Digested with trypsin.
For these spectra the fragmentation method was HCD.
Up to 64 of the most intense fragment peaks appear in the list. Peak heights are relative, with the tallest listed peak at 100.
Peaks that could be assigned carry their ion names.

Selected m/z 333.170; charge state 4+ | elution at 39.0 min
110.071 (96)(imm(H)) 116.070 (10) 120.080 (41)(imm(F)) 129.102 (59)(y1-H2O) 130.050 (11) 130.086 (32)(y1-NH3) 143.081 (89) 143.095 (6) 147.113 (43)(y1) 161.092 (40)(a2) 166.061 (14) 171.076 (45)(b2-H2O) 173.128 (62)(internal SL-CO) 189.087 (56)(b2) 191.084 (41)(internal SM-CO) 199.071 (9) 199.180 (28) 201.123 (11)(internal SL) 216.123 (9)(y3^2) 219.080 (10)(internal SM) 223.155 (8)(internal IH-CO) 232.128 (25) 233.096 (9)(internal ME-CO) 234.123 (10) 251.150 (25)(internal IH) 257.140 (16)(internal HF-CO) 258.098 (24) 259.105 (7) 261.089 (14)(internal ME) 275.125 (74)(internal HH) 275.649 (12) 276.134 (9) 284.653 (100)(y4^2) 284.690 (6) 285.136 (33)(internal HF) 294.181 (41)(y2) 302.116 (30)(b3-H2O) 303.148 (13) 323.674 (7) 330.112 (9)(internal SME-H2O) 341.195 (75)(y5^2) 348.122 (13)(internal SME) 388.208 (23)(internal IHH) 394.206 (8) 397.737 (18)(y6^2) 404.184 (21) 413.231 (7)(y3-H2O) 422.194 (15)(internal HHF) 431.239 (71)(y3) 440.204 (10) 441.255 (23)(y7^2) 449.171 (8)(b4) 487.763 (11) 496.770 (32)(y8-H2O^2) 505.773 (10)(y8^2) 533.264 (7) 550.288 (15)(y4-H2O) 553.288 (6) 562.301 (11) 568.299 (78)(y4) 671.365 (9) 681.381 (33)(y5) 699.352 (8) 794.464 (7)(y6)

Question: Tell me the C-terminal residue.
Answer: Lysine (K).

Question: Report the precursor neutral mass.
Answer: Take the m/z, subtract 1.00728, multiply what remains by 4, and you get 1328.651 Da.

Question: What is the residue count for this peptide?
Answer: Its length is 11 residues.

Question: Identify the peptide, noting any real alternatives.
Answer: TSMESLIHHFK
Match confidence: 99%
Next best: n/a

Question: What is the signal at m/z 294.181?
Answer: The peak at m/z 294.181 belongs to y2, i.e. the last 2 residues (FK), charge 1+.

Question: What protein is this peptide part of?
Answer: NADH dehydrogenase [ubiquinone] iron-sulfur protein 2, mitochondrial (NDUFS2, O75306, Homo sapiens), residues 373 to 383; it is shared, with other genes numbering 1.

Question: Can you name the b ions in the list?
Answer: b2 and b4.